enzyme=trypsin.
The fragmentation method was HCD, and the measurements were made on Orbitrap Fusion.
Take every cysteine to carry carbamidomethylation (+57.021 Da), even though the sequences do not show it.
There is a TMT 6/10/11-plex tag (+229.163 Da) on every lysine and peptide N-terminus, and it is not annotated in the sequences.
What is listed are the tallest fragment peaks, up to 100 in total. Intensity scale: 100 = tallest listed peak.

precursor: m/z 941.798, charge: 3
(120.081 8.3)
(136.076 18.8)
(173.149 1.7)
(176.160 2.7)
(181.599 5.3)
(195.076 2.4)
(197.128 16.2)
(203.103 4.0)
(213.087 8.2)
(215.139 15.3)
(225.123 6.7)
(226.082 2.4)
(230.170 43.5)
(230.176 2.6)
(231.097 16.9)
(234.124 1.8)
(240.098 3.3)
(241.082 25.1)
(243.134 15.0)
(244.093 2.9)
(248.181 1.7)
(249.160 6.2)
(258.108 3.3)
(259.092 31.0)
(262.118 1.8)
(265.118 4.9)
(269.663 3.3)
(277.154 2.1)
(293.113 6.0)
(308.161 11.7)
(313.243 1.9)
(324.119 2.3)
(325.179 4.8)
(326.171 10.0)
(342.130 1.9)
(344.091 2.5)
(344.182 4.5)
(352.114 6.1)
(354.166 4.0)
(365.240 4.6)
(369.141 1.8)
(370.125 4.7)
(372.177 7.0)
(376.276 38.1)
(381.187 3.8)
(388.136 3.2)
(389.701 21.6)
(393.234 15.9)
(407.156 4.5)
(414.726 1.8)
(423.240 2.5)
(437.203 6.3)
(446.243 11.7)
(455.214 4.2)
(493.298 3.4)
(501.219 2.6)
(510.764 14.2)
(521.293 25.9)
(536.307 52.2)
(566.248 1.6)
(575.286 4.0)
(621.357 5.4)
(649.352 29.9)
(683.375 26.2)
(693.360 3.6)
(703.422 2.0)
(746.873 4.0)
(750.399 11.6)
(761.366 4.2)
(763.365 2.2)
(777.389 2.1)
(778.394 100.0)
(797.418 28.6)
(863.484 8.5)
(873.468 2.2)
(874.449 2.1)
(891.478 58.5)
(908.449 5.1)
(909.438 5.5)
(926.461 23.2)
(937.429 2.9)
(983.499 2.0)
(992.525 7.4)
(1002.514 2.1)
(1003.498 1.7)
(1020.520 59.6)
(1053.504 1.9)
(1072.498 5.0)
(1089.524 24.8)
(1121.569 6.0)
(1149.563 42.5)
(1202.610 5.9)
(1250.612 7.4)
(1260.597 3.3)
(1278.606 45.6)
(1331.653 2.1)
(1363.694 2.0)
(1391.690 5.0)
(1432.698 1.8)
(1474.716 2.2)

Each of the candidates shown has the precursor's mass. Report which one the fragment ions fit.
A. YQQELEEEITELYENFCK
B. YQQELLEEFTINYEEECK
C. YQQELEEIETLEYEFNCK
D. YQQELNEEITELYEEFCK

A fits best. The b and y ions that match come to 18 for A, 7 for B, 15 for C and 8 for D.

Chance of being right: 99%
Marked peaks: {"b4+": 778.394, "b6+": 1020.520, "b5+": 891.478, "y2+": 536.307, "b8+": 1278.606, "tag ion": 230.170, "b7+": 1149.563, "y1+": 376.276, "internal-EE": 259.092, "b3+": 649.352, "y4+": 797.418, "y3+": 683.375, "b2+": 521.293, "internal-EE-H2O": 241.082, "y6+": 1089.524, "y5+": 926.461, "immonium Y": 136.076, "internal-TE": 231.097, "internal-IT-H2O": 197.128, "b1+": 393.234, "internal-IT": 215.139, "internal-EL": 243.134, "a4+": 750.399, "internal-EIT-H2O": 326.171, "a5+": 863.484, "immonium F": 120.081, "internal-TE-H2O": 213.087, "a6+": 992.525, "a8+": 1250.612, "internal-ELE": 372.177, "internal-EL-H2O": 225.123, "internal-LY-CO": 249.160, "internal-YE": 293.113, "a7+": 1121.569, "y7+": 1202.610, "y5-NH3+": 909.438, "a3+": 621.357, "y5-H2O+": 908.449, "y6-NH3+": 1072.498, "b9+": 1391.690, "internal-YE-CO": 265.118, "internal-EEE-H2O": 370.125, "a1+": 365.240, "internal-YEN": 407.156, "internal-EIT": 344.182, "b4-NH3+": 761.366, "internal-ELE-H2O": 354.166, "internal-TE-CO": 203.103, "a2+": 493.298, "internal-QE": 258.108, "internal-QE-H2O": 240.098, "b8-H2O+": 1260.597, "internal-EEE": 388.136, "internal-EN": 244.093, "internal-ELEE": 501.219, "internal-EN-H2O": 226.082, "b10-H2O+": 1474.716, "b5-H2O+": 873.468, "internal-LY": 277.154, "y8+": 1331.653, "b6-H2O+": 1002.514, "b5-NH3+": 874.449, "a9+": 1363.694, "y9+": 1432.698, "internal-NF-CO": 234.124, "internal-NF": 262.118, "b6-NH3+": 1003.498}